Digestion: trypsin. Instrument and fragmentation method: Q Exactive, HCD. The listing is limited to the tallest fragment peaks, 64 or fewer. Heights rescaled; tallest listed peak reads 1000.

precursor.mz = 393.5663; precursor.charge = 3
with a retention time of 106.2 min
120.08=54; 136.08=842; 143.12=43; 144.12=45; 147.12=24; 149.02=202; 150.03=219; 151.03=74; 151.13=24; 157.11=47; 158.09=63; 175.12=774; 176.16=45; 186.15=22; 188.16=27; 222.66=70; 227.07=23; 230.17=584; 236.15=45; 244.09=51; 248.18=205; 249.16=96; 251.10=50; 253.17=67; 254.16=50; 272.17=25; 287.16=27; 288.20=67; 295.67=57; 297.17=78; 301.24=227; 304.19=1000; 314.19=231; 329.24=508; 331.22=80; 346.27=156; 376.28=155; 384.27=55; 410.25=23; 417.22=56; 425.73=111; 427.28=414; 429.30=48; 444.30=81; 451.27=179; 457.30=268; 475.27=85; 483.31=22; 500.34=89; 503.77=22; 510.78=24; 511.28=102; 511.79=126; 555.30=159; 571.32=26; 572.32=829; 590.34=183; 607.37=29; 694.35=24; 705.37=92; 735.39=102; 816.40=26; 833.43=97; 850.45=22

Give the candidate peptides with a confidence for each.
(tmt)-VQDYLRR (0.99)

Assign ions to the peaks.
- Y immonium, 136.08
- y1-H2O, 157.11
- y1-NH3, 158.09
- y1, 175.12
- y3(2+), 222.66
- intact tag, 230.17
- int. QD, 244.09
- y4-NH3(2+), 295.67
- a1, 301.24
- y4(2+), 304.19
- y2-NH3, 314.19
- b1, 329.24
- y2, 331.22
- y6-NH3(2+), 417.22
- y6(2+), 425.73
- y3-NH3, 427.28
- a2, 429.30
- y3, 444.30
- b2, 457.30
- b3-NH3, 555.30
- b3, 572.32
- y4-NH3, 590.34
- y4, 607.37
- y5-NH3, 705.37
- b4, 735.39
- y6-NH3, 833.43
- y6, 850.45

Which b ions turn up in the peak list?
b1, b2, b3 and b4.

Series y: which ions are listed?
y1, y2, y3, y4 and y6.